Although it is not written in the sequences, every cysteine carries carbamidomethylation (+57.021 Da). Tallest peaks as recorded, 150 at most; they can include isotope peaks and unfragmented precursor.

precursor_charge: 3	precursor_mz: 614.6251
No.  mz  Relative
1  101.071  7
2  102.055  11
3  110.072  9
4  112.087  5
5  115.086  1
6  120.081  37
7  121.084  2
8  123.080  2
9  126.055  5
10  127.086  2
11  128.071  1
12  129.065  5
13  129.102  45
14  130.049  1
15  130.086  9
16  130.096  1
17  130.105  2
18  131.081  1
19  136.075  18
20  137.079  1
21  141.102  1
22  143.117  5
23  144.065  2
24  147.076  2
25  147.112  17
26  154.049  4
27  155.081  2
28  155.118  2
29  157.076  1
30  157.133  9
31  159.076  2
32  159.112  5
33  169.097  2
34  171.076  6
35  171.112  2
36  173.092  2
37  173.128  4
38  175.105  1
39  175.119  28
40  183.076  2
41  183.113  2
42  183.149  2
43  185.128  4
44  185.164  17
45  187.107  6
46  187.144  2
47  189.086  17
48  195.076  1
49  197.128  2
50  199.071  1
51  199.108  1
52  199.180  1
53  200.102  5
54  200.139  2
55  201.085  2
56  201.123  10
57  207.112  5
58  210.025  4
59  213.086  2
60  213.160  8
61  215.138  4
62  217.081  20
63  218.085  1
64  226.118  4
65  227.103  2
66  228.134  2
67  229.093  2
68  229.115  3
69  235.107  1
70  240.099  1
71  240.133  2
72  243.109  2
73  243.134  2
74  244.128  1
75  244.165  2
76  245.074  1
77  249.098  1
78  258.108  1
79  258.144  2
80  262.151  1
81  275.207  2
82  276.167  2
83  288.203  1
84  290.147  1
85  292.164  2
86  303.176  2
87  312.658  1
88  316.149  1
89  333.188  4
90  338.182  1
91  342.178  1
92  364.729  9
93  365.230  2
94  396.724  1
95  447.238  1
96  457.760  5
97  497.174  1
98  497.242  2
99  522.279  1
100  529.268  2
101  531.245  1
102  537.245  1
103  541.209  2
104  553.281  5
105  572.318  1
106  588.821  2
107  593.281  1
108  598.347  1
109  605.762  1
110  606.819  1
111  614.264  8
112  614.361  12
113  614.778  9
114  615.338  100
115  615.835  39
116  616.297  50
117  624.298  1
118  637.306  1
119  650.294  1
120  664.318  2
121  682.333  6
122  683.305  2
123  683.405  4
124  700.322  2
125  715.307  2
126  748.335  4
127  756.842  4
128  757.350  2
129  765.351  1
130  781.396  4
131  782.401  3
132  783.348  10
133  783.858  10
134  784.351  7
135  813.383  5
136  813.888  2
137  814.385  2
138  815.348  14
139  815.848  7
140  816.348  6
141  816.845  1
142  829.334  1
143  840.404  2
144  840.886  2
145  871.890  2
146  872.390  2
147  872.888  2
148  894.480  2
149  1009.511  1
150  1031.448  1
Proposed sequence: SELNNM(ox)QDLVEDYKK
Probability: 99%
Calculated monoisotopic mass: 1840.8513 Da | Share of listed intensity explained: 24% | Cleavages seen: 9 of 14
Marked peaks:
129.102,y1-H2O
217.081,b2
136.075,imm(Y)
189.086,a2
147.112,y1
102.055,imm(E)
130.086,y1-NH3
101.071,imm(Q)
682.333,y5
813.383,y13++
553.281,y4
781.396,y6
756.842,y12++
748.335,y12-NH3++
782.401,y6 M+1
275.207,y2
814.385,y13++ M+2
813.888,y13++ M+1
894.480,y7
664.318,y5-H2O
541.209,b5-NH3
218.085,b2 M+1
199.071,b2-H2O
593.281,parent-CH4SO+++
1009.511,y8
137.079,imm(Y) M+1

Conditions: Sample organism: Homo sapiens. Recorded for this sample: strain: primary erythroid progenitor (CFU-E) cells; material: whole cell lysate; clinical group: healthy donor; treatment: unstimulated, growth factor deprived; method: label-free LC-MS/MS, Q Exactive. Dissociation method: HCD.